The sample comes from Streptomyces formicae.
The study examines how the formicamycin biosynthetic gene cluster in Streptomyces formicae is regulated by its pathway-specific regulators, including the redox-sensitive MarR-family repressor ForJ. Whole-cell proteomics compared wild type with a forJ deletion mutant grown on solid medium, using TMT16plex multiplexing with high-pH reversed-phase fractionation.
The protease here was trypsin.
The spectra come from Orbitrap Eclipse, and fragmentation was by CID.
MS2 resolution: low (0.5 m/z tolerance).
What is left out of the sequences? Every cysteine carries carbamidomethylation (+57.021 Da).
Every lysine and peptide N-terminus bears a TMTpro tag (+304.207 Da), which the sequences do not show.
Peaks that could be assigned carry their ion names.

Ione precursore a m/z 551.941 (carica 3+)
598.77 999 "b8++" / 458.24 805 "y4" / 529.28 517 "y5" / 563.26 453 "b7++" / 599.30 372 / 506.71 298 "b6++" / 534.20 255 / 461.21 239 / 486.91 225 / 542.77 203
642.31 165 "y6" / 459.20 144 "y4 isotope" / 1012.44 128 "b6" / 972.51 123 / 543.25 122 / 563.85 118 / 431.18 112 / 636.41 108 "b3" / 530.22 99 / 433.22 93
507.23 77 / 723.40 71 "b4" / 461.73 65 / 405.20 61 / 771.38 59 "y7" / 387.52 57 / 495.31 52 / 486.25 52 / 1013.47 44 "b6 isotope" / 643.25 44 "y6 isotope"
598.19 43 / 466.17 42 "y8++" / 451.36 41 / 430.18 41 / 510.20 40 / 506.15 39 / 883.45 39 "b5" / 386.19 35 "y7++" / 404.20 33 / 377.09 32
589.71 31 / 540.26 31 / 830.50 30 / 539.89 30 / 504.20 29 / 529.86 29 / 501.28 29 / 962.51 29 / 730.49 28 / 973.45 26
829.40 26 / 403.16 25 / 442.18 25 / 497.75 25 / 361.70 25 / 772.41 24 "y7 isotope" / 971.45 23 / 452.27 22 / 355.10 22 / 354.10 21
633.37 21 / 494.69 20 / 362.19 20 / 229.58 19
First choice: TTESCELAPGER
Certainty: very high, 99%
Modifications: only the fixed ones; Explained intensity: 56%; Cleavages seen: 6 of 11; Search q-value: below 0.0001; Protein: Deoxyuridine 5'-triphosphate nucleotidohydrolase (dut, A0A291QHV0); Residues: 35-46; Organism: Streptomyces formicae